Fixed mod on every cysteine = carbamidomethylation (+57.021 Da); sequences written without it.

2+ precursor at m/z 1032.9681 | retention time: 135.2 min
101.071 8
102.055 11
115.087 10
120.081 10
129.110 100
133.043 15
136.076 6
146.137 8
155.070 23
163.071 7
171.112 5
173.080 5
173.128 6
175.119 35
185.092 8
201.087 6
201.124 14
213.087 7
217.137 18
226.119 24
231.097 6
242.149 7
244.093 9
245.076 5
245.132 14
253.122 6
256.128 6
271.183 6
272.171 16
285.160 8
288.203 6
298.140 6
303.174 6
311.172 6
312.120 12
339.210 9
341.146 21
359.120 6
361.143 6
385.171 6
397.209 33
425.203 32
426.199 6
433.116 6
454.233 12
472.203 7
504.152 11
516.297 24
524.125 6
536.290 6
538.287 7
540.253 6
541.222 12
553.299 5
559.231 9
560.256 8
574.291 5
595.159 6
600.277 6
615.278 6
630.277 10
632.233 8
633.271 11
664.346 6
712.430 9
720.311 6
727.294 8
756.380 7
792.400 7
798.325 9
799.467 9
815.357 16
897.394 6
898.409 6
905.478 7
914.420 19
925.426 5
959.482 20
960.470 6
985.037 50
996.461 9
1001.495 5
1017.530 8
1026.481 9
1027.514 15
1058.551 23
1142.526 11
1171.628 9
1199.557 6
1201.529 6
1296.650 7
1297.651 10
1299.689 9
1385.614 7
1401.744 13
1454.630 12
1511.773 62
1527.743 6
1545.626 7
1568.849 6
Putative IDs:
#1 AEGSDVANAVLDGADCIMLSG (highly likely, 90%)
PTMs: only the fixed ones
Precursor mass error: +3.7 ppm
Bonds covered: 11 of 20
From protein: Pyruvate kinase PKM (PKM, P14618)
Observed mass: 2063.922 Da
Cleavage: one end was not made by the enzyme
Residues the ladder does not order: A1-E2, G3-V6, N8-A9, A14-D15, I17-L19, S20-G21
Assignments:
  102.055 immonium E
  133.043 immonium C(cam)
  163.071 y2
  201.087 b2
  541.222 b6-H2O
  559.231 b6
  630.277 b7
  727.294 b8-NH3
  798.325 b9-NH3
  815.357 b9
  897.394 b10-NH3
  914.420 b10
  1027.514 b11
  1142.526 b12
  1199.557 b13
  1385.614 b15
  1545.626 b16

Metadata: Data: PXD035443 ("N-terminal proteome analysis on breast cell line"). The sample derives from Homo sapiens. Digest: trypsin. The peptide ions were fragmented by HCD; the mass spectrometer was Q Exactive.